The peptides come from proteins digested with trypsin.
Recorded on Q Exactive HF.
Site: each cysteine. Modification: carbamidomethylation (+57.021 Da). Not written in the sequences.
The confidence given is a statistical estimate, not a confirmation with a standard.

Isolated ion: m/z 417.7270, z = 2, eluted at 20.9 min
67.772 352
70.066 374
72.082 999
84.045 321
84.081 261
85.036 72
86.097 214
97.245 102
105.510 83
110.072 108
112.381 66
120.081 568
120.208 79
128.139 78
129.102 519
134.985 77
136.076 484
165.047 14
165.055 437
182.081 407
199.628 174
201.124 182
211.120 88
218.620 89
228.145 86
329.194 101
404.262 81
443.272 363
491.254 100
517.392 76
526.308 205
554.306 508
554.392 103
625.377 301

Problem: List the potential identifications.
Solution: ARTPQVY (90%)

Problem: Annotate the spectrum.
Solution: 70.07 -> immonium P | 72.08 -> immonium V | 84.05 -> immonium Q-NH3 | 136.08 -> immonium Y | 182.08 -> y1 | 211.12 -> b2-NH3 | 228.15 -> b2 | 329.19 -> b3 | 526.31 -> a5 | 554.31 -> b5